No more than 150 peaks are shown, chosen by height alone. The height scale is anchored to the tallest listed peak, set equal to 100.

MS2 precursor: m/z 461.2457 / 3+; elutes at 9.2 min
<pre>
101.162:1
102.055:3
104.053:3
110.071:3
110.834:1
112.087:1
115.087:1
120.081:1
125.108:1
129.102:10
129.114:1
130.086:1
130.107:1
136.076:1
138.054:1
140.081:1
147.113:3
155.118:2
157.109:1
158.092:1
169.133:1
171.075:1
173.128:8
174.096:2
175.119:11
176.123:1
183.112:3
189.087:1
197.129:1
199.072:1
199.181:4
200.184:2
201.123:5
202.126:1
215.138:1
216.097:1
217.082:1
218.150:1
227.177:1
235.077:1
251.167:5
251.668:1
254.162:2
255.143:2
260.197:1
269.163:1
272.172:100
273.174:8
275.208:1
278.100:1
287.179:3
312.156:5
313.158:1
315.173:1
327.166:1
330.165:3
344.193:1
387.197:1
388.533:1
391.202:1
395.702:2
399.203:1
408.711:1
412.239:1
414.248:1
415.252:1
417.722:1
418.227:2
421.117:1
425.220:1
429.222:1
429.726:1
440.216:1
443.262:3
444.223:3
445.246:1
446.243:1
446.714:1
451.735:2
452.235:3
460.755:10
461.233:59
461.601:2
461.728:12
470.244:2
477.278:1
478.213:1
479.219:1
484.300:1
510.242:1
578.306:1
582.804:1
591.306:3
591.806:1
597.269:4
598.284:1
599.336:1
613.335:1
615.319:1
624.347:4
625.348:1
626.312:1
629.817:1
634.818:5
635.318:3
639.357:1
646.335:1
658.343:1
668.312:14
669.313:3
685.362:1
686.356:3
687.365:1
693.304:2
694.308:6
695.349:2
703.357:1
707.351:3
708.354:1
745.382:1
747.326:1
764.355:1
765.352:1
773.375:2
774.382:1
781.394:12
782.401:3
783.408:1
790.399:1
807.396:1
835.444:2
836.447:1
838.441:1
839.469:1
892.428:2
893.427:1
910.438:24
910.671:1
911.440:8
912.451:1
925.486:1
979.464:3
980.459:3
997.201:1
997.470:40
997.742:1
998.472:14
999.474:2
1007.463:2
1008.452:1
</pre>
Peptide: LSEIASTRHDPR
Chance of being right: 99%
PTMs: none
Molecular formula: C57H96N20O20
Theoretical neutral mass: 1380.7110 Da
Precursor error: +3.1 ppm
Share of listed intensity explained: 36%
Bond coverage: 8 of 11
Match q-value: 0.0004
Peak assignments:
- imm(E), 102.06
- imm(H), 110.07
- imm(R-NH3), 112.09
- imm(R), 129.11
- y1-H2O, 157.11
- y1-NH3, 158.09
- int ST-H2O, 171.08
- a2, 173.13
- y1, 175.12
- y1 iso1, 176.12
- b2-H2O, 183.11
- int ST, 189.09
- int SE-H2O, 199.07
- b2, 201.12
- b2 iso1, 202.13
- int SE, 217.08
- y2-H2O, 254.16
- y2-NH3, 255.14
- y2, 272.17
- y2 iso1, 273.17
- b3-H2O, 312.16
- b3-H2O iso1, 313.16
- b3, 330.17
- y3, 387.20
- y6^2, 391.20
- y8^2, 470.24
- int TRHD, 510.24
- y10^2, 591.31
- y10^2 iso1, 591.81
- y11-NH3^2, 626.31
- y11^2, 634.82
- y11^2 iso1, 635.32
- y6, 781.39
- y6 iso1, 782.40
- y6 iso2, 783.41

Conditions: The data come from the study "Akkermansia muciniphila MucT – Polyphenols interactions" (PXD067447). The sample material stems from Akkermansia muciniphila ATCC BAA-835. Proteins were subjected to digestion with trypsin. Spectra from Orbitrap Exploris 480, fragmentation method HCD.